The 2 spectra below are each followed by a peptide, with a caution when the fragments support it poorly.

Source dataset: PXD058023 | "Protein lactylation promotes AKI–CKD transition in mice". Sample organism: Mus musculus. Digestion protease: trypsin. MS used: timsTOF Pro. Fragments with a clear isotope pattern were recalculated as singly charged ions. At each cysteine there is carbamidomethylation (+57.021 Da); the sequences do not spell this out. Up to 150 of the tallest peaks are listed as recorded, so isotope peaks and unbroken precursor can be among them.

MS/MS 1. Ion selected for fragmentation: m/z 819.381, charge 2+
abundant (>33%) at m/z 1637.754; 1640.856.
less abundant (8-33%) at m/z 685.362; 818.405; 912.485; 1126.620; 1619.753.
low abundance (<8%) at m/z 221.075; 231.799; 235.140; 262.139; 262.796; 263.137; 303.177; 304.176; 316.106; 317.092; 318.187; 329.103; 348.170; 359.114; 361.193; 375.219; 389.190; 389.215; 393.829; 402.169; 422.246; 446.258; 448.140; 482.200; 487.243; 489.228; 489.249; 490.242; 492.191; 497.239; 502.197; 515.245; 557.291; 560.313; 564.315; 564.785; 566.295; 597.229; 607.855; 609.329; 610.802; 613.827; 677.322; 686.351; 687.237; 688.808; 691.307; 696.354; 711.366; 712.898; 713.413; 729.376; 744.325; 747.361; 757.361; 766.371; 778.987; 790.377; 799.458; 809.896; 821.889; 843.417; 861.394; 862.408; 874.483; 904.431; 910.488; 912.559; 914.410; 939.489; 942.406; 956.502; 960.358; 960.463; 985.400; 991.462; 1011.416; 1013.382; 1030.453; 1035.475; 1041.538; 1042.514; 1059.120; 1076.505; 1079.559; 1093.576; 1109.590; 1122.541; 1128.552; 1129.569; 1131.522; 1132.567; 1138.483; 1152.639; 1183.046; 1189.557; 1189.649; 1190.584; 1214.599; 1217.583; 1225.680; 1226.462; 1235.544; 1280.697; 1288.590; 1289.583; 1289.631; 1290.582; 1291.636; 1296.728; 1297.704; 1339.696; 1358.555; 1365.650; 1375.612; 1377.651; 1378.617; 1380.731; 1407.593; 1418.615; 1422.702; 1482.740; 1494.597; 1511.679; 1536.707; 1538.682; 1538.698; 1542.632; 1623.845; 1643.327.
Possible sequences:
1. VYSCSMK(hib)SYALDK (0.40)
2. other (0.60)
Labelled peaks: 262.139 [y2+ +DK], 375.219 [y3+ +L], 446.258 [y4+ +A], 609.329 [y5+ +Y], 696.354 [y6+ +S], 910.488 [y7+ +K(hib)], 1041.538 [y8+ +M], 1128.552 [y9+ +S], 564.785 [y9++], 1288.590 [y10+ +C], 1375.612 [y11+ +S], 1538.682 [y12+ +Y], 263.137 [b2+ +VY], 597.229 [b5+ +SCS], 942.406 [b7+ +MK(hib)], 688.808 [b11++], 492.191 [b4-H2O+], 1011.416 [b8-H2O+], 235.140 [a2+], 914.410 [a7+], 1637.754 [p+]

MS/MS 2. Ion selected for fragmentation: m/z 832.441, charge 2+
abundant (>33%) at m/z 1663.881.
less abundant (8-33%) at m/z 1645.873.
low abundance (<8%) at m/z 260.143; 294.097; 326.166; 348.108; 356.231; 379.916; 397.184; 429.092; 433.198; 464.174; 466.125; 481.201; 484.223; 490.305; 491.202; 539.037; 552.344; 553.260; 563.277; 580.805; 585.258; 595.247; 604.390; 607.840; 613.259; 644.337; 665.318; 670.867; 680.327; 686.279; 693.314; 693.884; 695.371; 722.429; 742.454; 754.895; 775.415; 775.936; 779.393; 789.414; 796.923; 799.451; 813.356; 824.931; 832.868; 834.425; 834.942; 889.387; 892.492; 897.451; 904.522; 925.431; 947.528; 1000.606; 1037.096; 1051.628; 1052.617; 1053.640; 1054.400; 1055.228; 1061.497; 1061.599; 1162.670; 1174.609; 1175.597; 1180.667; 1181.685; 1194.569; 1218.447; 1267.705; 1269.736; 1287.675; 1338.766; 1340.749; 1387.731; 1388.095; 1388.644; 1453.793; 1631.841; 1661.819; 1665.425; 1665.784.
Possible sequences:
1. NPNASEPK(hib)HLLVMK (0.35)
2. other (0.65)
Labelled peaks: 490.305 [y4+], 1051.628 [y8+], 1180.667 [y9+ +E], 1267.705 [y10+ +S], 1338.766 [y11+ +A], 775.415 [y13++ +PN], 397.184 [b4+], 484.223 [b5+ +S], 613.259 [b6+ +E], 1061.497 [b9+ +PK(hib)H], 1287.675 [b11+ +LL], 644.337 [b11++], 693.884 [b12++ +V], 260.143 [y2-H2O+], 1162.670 [y9-H2O+], 595.247 [b6-H2O+], 585.258 [a6+], 1663.881 [p+]